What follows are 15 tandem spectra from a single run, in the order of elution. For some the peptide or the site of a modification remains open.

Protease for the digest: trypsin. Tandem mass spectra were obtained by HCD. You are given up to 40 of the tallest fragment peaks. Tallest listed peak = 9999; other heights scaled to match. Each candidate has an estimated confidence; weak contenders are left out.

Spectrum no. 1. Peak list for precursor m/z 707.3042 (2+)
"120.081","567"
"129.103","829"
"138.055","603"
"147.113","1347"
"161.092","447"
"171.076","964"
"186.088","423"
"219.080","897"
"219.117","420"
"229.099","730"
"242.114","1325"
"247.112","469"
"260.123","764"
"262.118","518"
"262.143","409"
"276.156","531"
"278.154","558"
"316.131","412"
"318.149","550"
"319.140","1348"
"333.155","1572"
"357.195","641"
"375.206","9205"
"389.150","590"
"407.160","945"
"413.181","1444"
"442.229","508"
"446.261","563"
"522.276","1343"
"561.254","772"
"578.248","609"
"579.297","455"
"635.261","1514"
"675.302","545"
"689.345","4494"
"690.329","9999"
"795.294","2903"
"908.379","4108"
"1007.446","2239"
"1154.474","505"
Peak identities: 147.113: y1, 262.143: y2, 578.248: y5, 635.261: y6, 795.294: y7, 908.379: y8, 1007.446: y9, 1154.474: y10, 260.123: b3, 407.160: b4, 129.103: y1-H2O, 171.076: b2-H2O, 242.114: b3-H2O, 389.150: b4-H2O, 442.229: b5-CH4SO, 161.092: a2, 675.302: parent-CH4SO²⁺, 318.149: internal-AM(+15.99)V
Sequence: STAM(+15.99)VLC(+57.02)GSNDDK
Estimated confidence: 99%
Measured neutral mass: 1412.594 Da; Residues the ladder does not order: S1-A3, S9-D11

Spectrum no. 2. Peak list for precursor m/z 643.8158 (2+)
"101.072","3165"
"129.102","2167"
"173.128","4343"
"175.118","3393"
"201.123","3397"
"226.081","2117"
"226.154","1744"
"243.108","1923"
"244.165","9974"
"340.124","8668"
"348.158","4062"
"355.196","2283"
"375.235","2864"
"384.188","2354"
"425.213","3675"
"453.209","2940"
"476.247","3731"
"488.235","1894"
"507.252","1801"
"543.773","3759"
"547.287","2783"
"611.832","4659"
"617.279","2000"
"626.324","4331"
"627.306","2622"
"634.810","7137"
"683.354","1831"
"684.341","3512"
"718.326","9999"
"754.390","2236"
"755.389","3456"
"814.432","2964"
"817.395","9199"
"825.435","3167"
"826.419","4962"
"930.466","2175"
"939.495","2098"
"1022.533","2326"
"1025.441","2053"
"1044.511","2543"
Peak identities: 244.165: y2, 488.235: y4, 617.279: y5, 718.326: y6, 817.395: y7, 930.466: y8, 1044.511: y9, 243.108: b2, 129.102: y1-H2O, 226.154: y2-H2O, 355.196: y3-H2O, 226.081: b2-NH3, 340.124: b3-NH3, 453.209: b4-NH3, 1025.441: b9-H2O, 101.072: a1, 634.810: parent-H2O²⁺, 173.128: internal-VT-CO, 201.123: internal-VT
Sequence: QNNLVTEDEPK
Estimated confidence: 99%
Measured neutral mass: 1285.617 Da; Residues the ladder does not order: Q1-N2, D8-E9, P10-K11

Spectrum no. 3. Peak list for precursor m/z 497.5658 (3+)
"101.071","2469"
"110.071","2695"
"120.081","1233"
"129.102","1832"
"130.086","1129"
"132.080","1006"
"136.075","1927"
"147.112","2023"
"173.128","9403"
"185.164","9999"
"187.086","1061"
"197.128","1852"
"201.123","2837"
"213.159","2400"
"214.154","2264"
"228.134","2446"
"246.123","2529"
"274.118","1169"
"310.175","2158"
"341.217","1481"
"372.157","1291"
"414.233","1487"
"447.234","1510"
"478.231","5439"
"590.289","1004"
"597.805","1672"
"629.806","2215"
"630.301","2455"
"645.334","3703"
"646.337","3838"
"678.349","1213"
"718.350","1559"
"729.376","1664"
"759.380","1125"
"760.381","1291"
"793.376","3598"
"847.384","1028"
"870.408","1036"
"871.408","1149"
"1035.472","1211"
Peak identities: 147.112: y1, 590.289: y5, 718.350: y6, 847.384: y7, 274.118: b2, 129.102: y1-H2O, 130.086: y1-NH3, 246.123: a2, 101.071: imm(Q)
Sequence: SWEQLEQDDGRK
Estimated confidence: 90%
Measured neutral mass: 1489.676 Da; Residues the ladder does not order: S1-W2, E3-L5, D8-R11

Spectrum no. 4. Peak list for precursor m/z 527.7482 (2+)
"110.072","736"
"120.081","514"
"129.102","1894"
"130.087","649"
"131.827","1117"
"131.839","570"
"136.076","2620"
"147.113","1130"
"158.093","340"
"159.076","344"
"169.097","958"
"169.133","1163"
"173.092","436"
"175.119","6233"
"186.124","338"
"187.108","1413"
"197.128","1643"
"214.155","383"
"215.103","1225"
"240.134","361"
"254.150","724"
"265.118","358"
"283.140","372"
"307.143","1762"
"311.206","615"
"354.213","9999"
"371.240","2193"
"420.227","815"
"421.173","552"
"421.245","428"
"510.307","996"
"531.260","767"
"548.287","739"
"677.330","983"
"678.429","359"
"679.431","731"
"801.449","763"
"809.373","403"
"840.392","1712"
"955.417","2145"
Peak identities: 147.113: y1, 307.143: y2, 420.227: y3, 548.287: y4, 677.330: y5, 840.392: y6, 955.417: y7, 215.103: b2, 129.102: y1-H2O, 130.087: y1-NH3, 531.260: y4-NH3, 187.108: a2, 421.173: internal-YEQ, 136.076: imm(Y)
Sequence: VDYEQLC(+57.02)K
Estimated confidence: 99%
Measured neutral mass: 1053.482 Da; Residues the ladder does not order: none

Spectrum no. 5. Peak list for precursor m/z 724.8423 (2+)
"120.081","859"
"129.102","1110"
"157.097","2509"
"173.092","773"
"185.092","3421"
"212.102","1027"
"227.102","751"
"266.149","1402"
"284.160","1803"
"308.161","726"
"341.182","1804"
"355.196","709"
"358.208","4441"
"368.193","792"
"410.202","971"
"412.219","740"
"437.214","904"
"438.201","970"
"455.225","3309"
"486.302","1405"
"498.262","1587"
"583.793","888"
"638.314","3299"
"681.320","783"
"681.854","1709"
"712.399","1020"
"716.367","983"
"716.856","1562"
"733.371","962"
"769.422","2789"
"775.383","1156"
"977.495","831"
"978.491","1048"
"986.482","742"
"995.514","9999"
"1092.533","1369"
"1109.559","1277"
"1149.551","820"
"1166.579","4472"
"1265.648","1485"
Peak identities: 733.371: y6, 129.102: y1-H2O, 173.092: a2
Sequence: AEDESALSEELQK
Estimated confidence: 60%
Measured neutral mass: 1447.670 Da

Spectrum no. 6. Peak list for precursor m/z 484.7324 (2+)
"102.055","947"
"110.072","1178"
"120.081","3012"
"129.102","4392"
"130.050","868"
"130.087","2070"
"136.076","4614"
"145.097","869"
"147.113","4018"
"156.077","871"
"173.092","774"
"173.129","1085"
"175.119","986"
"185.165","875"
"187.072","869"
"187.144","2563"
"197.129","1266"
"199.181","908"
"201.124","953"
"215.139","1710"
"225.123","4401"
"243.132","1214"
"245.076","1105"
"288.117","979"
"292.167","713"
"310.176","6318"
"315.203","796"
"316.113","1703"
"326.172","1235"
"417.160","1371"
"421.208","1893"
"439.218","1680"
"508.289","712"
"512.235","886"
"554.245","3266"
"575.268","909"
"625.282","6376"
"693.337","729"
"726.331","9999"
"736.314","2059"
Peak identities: 147.113: y1, 310.176: y2, 439.218: y3, 554.245: y4, 625.282: y5, 726.331: y6, 130.050: b1, 243.132: b2, 129.102: y1-H2O, 130.087: y1-NH3, 292.167: y2-H2O, 421.208: y3-H2O, 225.123: b2-H2O, 326.172: b3-H2O, 512.235: b5-H2O, 102.055: a1, 215.139: a2, 145.097: internal-TA-CO, 173.092: internal-TA, 187.072: internal-AD, 245.076: internal-DE, 288.117: internal-TAD, 316.113: internal-ADE, 417.160: internal-TADE, 136.076: imm(Y)
Sequence: (+42.01)-SLTADEYK
Estimated confidence: 99%
Measured neutral mass: 967.450 Da; Residues the ladder does not order: none

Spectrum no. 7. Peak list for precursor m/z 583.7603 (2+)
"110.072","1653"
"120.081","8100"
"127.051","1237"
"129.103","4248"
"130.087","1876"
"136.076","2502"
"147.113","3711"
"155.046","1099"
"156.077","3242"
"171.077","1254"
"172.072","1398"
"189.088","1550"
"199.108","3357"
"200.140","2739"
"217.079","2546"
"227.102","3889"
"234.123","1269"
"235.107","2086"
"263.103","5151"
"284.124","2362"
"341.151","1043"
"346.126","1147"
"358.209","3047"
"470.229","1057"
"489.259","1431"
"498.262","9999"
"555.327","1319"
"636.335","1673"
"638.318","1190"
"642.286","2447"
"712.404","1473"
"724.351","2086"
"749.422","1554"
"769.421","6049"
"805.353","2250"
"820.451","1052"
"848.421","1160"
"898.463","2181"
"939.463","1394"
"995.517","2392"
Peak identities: 156.077: y1, 642.286: y6, 805.353: y7, 263.103: b2, 235.107: a2, 110.072: imm(H), 120.081: imm(F), 136.076: imm(Y)
Sequence: FDVYSDVNAH
Estimated confidence: 99%
Measured neutral mass: 1165.506 Da; Residues the ladder does not order: F1-D2, S5-A9

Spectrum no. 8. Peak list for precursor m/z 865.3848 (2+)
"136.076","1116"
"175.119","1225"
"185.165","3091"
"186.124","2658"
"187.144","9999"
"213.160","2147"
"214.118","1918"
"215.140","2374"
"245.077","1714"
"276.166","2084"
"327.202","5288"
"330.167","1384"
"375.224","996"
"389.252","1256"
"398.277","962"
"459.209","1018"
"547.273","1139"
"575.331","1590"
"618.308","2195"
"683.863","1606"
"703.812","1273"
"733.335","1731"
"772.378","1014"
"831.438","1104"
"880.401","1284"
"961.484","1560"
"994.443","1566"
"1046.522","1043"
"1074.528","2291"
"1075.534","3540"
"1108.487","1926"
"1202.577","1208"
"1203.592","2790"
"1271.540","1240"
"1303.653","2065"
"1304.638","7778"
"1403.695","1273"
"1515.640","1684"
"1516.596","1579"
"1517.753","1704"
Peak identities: 375.224: y3, 547.273: y5, 618.308: y6, 733.335: y7, 880.401: y8, 994.443: y9, 1108.487: y10, 1271.540: y11, 1515.640: y13, 215.140: b2, 330.167: b3, 459.209: b4, 187.144: a2, 136.076: imm(Y)
Sequence: TIDEYNNFDAGDLDK
Estimated confidence: 99%
Measured neutral mass: 1728.755 Da; Residues the ladder does not order: T1-I2, G11-D12, L13-K15
Likely also present: LVNVTQNEQQWITR/2 at m/z 864.96, with 175.119: y1, 213.160: b2, 276.166: y2, 327.202: b3, 389.252: y3, 575.331: y4, 1074.528: y8

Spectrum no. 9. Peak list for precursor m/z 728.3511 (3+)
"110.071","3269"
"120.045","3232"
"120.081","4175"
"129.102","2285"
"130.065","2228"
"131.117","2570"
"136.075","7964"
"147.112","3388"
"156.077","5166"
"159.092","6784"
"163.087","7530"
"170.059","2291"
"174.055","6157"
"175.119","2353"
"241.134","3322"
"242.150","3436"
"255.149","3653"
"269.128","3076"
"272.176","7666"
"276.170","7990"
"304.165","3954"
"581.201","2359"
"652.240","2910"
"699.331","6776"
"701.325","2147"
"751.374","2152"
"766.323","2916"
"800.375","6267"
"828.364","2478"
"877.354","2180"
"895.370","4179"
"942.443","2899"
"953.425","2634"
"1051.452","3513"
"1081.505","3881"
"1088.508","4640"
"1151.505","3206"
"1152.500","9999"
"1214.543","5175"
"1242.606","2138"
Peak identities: 147.112: y1, 699.331: y5, 800.375: y6, 1242.606: y11, 828.364: b7, 129.102: y1-H2O, 1081.505: b10-H2O, 136.075: imm(Y), 159.092: imm(W)
Sequence: NNQGEVWITGANVTPEYYK
Estimated confidence: 90%
Measured neutral mass: 2182.031 Da; Residues the ladder does not order: N1-W7, T9-V13, P15-Y18

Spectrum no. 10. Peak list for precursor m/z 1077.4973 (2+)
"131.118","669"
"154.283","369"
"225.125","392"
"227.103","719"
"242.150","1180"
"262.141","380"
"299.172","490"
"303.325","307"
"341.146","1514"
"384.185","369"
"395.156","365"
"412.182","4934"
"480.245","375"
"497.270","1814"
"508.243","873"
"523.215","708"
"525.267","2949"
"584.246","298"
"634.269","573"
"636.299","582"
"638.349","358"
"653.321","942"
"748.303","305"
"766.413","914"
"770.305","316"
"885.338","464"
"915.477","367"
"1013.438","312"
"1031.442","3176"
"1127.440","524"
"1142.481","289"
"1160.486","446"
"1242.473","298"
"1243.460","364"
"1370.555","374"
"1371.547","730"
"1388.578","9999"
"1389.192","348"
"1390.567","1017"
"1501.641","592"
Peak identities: 262.141: y2, 634.269: y6, 748.303: y7, 1031.442: y9, 1160.486: y10, 1388.578: y12, 1501.641: y13, 242.150: b2, 653.321: b6, 766.413: b7, 1013.438: y9-H2O, 1142.481: y10-H2O, 1370.555: y12-H2O, 1371.547: y12-NH3, 225.125: b2-NH3, 636.299: b6-NH3, 227.103: internal-PE, 299.172: internal-NAI, 341.146: internal-PEN, 412.182: internal-PENA, 525.267: internal-PENAI, 584.246: internal-PWNGE
Sequence: LQPENAIPMEPWNGEADDK
Estimated confidence: 90%
Measured neutral mass: 2152.980 Da; Residues the ladder does not order: L1-Q2, P3-A6, P8-M9, P11-W12, G14-D17, D18-K19

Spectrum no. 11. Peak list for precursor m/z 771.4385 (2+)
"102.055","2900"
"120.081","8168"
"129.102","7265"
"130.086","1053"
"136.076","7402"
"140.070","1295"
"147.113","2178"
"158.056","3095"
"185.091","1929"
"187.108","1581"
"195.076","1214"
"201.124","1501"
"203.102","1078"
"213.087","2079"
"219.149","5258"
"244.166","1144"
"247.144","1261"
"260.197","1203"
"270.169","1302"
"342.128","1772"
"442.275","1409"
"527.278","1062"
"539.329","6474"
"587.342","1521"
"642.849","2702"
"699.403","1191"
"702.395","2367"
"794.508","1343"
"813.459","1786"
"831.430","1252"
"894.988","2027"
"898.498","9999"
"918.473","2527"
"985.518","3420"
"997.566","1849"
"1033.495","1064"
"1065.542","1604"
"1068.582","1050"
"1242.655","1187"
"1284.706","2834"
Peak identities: 898.498: y8, 997.566: y9, 1242.655: y12, 187.108: b2, 527.278: b6-H2O
Sequence: SVLSSAVPSLPDTLR
Estimated confidence: 90%
Measured neutral mass: 1540.862 Da; Residues the ladder does not order: S1-V2, S4-A6, P8-R15

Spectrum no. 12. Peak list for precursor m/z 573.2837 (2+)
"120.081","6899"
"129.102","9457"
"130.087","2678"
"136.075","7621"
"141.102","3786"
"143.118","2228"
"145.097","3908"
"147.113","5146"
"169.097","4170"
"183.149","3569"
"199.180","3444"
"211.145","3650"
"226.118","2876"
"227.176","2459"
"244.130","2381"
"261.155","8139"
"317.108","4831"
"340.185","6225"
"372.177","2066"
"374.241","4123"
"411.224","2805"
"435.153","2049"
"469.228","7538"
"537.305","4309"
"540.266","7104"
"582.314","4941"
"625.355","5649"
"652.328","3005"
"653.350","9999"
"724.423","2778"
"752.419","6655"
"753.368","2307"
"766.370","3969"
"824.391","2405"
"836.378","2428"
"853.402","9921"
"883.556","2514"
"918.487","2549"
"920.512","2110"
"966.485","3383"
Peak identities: 147.113: y1, 753.368: y5, 824.391: y6, 129.102: y1-H2O, 130.087: y1-NH3, 853.402: b7-H2O, 136.075: imm(Y)
Sequence: (-17.03)-QLPAYWEQK
Estimated confidence: 90%
Measured neutral mass: 1144.553 Da; Residues the ladder does not order: Q1-P3, Y5-Q8

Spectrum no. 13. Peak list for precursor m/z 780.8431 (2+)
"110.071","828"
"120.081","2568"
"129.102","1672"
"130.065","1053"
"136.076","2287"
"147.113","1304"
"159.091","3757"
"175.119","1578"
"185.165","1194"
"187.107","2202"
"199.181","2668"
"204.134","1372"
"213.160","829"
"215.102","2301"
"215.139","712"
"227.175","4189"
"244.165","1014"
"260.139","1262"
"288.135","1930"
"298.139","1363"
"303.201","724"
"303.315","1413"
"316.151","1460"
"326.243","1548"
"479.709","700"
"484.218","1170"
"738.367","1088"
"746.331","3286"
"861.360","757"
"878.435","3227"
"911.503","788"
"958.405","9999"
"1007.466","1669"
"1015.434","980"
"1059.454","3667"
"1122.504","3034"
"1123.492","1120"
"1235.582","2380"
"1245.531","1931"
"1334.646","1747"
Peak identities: 175.119: y1, 746.331: y5, 861.360: y6, 958.405: y7, 479.709: y7²⁺, 1059.454: y8, 1245.531: y9, 215.102: b2, 316.151: b3, 298.139: b3-H2O, 484.218: b4-H2O, 187.107: a2, 260.139: internal-TW-CO, 288.135: internal-TW, 120.081: imm(F), 136.076: imm(Y), 159.091: imm(W)
Sequence: DVTWTPDYFC(+57.02)TR
Estimated confidence: 99%
Measured neutral mass: 1559.672 Da; Residues the ladder does not order: D1-V2, Y8-T11

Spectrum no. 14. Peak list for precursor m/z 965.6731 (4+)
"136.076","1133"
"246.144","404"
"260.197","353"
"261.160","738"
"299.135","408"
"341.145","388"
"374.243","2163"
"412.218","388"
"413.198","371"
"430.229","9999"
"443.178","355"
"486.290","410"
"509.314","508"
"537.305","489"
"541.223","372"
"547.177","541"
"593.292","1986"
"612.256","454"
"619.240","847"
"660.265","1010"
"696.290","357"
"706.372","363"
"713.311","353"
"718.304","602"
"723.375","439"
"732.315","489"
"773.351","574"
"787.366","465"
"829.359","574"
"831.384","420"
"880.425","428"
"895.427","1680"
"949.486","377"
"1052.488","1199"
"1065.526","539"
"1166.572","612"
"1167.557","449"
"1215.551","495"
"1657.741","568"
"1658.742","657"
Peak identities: 260.197: y2, 1052.488: y9, 1215.551: y10, 829.359: y14²⁺, 660.265: b6, 773.351: b7, 136.076: imm(Y)
Sequence: IDDC(+57.02)GVLPDDYQVPENAEATPTDEYGDNYEDVLK
Estimated confidence: 60%
Measured neutral mass: 3858.663 Da

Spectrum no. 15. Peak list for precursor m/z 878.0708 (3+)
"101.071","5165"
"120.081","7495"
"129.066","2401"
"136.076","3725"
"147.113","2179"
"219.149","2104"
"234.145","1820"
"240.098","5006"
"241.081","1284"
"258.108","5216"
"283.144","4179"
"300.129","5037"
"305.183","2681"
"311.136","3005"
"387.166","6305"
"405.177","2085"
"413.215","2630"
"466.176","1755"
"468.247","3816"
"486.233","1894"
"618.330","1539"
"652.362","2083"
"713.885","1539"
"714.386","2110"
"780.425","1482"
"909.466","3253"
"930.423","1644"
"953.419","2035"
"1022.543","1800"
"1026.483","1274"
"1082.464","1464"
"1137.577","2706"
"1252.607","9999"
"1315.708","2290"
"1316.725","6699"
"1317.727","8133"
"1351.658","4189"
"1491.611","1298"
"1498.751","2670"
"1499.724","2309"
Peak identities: 147.113: y1, 953.419: y9, 1082.464: y10, 930.423: b9, 1026.483: b10-NH3, 101.071: imm(Q), 120.081: imm(F)
Sequence: ASGQEFPVNLVTC(+57.02)FEGM(+15.99)EESGSLK
Estimated confidence: 60%
Measured neutral mass: 2631.191 Da
Likely also present: EQFVDDLEQALYASK/2 at m/z 878.42, with 234.145: y2, 258.108: b2, 305.183: y3, 405.177: b3, 468.247: y4, 652.362: y6, 780.425: y7, 909.466: y8, 1137.577: y10, 1252.607: y11, 1498.751: y13